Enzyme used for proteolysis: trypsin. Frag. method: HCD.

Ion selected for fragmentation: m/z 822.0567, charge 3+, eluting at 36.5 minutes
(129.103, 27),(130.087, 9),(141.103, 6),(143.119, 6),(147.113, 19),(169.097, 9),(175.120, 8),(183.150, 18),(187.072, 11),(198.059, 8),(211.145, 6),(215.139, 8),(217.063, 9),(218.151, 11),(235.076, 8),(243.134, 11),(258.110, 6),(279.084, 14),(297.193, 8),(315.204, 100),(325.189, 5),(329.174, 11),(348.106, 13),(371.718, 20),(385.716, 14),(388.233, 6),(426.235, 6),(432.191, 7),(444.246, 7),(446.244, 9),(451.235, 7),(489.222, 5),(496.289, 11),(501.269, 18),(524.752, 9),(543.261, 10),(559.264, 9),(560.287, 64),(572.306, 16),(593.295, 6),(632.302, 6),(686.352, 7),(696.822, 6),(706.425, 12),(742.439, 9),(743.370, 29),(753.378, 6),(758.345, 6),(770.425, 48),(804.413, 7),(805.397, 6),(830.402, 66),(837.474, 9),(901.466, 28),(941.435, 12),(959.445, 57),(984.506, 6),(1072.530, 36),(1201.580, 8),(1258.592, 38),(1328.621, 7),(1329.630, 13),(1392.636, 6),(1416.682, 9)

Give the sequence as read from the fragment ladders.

For precursor m/z 822.0567 and charge 3+: neutral mass 2463.148 Da.

y ions read from the C-terminal end; the starting point is water plus a proton (19.018):
y1 147.113: +128.095 = K
y2 218.151: +71.038 = A
y3 315.204: +97.053 = P
y4 444.246: +129.042 = E
y5 501.269: +57.023 = G
y6 572.306: +71.037 = A
y7 686.352: +114.046 = N
y8 743.370: +57.018 = G
y9 830.402: +87.032 = S
y10 959.445: +129.043 = E
y11 1072.530: +113.085 = L/I
y12 1201.580: +129.050 = E
y13 1258.592: +57.012 = G
y14 1329.630: +71.038 = A
MH+ - last y ion: 1134.53 = residues left unassigned

The b series goes from the N-terminus, and its starting value is a proton (1.007):
b? 446.244: +445.237 = residues left unassigned
b? 560.287: +114.043 = N
b? 770.425: +210.138 = tentatively L/I + P, order unknown
b? 901.466: +131.041 = M
b? 1392.636: +491.170 = residues left unassigned

Given the precursor mass, the b ion at 901.466 and the y ion at 1329.630 break bonds that are 234.07 apart: tentatively C + M, or M(+15.99) + S, order unknown

What the steps support is [445.237]N[210.138]M[234.07]AGELESGNAGEPAK; they leave the rest open. Each L may be isoleucine.

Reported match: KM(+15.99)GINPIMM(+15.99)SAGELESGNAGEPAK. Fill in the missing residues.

KM(+15.99)GI accounts for the 445.237 gap (calc. 445.236).
PI accounts for the 210.138 gap (calc. 210.137).
M(+15.99)S accounts for the 234.07 gap (calc. 234.067).
The whole peptide comes to 2463.144 Da, against 2463.148 measured.

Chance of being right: 0.99
Assignments: y1-H2O (129.103); y1-NH3 (130.087); int PA-CO (141.103); y1 (147.113); int PA (169.097); int PI-CO (183.150); int GE (187.072); int PI (211.145); int EL-CO (215.139); int M(+15.99)S-H2O (217.063); y2 (218.151); int M(+15.99)S (235.076); int EL (243.134); int AGE (258.110); int MM(+15.99) (279.084); y3-H2O (297.193); y3 (315.204); int INP (325.189); b6++ (329.174); b7++ (385.716); y4-H2O (426.235); int M(+15.99)GIN (432.191); y4 (444.246); b4 (446.244); b8++ (451.235); int PIMM(+15.99) (489.222); b5-CH4SO (496.289); y5 (501.269); b9++ (524.752); b5-NH3 (543.261); b10-H2O++ (559.264); b5 (560.287); y6 (572.306); b12++ (632.302); y7 (686.352); b13++ (696.822); b7-CH4SO (706.425); y8 (743.370); b7 (770.425); y9 (830.402); b8 (901.466); y10-H2O (941.435); y10 (959.445); b9-CH4SO (984.506); y11 (1072.530); y12 (1201.580); y13 (1258.592); y14 (1329.630); b13 (1392.636)